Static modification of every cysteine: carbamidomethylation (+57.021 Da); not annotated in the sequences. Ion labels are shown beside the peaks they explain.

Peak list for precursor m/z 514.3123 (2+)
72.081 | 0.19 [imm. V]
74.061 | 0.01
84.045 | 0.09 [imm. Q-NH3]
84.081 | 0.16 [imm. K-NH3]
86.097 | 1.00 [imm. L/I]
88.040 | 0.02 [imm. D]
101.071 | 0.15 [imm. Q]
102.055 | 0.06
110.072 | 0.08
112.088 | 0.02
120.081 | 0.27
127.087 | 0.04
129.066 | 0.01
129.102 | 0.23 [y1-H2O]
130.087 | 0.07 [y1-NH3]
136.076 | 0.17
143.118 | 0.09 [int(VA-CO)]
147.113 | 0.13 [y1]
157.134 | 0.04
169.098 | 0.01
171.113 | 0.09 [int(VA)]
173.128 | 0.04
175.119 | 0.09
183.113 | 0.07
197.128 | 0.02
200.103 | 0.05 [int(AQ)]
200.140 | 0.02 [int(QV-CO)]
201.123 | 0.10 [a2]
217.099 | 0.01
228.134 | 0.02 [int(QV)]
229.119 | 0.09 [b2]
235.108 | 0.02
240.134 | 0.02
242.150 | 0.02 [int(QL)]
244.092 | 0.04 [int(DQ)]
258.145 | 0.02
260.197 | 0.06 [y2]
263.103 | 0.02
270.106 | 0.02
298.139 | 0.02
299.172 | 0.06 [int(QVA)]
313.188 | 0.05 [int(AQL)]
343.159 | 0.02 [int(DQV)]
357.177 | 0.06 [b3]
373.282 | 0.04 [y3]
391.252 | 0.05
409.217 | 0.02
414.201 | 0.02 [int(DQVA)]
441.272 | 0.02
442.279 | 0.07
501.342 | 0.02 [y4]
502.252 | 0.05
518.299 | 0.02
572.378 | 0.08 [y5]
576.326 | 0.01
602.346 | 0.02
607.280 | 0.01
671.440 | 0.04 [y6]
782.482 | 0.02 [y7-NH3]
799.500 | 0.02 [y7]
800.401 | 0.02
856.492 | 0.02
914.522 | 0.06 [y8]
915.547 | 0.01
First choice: IDQVAQLLK
Probability: 99%
Modifications: none; Calculated mass: 1026.6073 Da; Error: +2.6 ppm; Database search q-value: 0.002; Protein: phospholipase A2 (DPMN_023651, A0A9D4RBK9); Organism: Dreissena polymorpha; Measured neutral mass: 1026.610 Da; Order not shown by the fragments: none

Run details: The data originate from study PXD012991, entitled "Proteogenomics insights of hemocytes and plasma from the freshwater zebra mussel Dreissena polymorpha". The sample was taken from Dreissena polymorpha. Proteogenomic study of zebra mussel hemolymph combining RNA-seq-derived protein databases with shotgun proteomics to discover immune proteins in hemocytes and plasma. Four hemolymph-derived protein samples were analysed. Digestion was done with trypsin. Acquired on Q Exactive.